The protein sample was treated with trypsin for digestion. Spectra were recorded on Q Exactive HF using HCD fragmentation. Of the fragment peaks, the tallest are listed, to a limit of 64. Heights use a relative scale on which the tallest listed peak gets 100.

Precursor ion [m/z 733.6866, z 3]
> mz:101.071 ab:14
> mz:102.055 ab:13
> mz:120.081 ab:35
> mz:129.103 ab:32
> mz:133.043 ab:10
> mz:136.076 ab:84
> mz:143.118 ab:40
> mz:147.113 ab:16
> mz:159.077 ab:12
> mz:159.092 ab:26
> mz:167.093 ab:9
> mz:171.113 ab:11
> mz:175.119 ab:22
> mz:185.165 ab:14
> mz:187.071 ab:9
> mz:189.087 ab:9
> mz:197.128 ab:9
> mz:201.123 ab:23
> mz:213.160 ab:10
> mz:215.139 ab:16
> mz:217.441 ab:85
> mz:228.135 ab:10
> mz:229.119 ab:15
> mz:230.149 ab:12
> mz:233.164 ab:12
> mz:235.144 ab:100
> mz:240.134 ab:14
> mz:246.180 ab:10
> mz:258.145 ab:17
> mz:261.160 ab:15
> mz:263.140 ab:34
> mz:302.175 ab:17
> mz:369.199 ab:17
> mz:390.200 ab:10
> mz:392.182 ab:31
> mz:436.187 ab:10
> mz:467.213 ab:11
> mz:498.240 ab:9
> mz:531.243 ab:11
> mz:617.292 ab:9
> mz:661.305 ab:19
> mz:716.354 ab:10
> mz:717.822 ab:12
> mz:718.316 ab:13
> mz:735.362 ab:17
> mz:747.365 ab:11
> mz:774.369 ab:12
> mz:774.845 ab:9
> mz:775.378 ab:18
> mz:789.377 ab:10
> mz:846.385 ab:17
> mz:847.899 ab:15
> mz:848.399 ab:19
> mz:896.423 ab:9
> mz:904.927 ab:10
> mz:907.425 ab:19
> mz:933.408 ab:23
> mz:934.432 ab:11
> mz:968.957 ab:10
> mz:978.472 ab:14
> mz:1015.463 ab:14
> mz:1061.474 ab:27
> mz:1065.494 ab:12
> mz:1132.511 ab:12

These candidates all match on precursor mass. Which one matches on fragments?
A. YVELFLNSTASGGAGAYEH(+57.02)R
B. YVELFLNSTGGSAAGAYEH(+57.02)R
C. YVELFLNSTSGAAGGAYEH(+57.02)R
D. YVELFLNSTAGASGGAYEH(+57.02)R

Best fit: D
Count of matched b and y ions: 15 for A, 13 for B, 14 for C and 17 for D.

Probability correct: 90%
Ions assigned:
102.055  immonium E
120.081  immonium F
136.076  immonium Y
159.077  int AS
175.119  y1
189.087  int ST
201.123  int VE-CO
228.135  int LN
229.119  int VE
233.164  int LF-CO
235.144  a2
261.160  int LF
263.140  b2
369.199  y2
390.200  int ELF
392.182  b3
467.213  y8++
498.240  y3
531.243  y10++
617.292  y12++
661.305  y4
717.822  y14++
774.369  y15++
846.385  y7
847.899  y16++
848.399  y16++ iso1
933.408  y8
968.957  y18++
1061.474  y10
1132.511  y11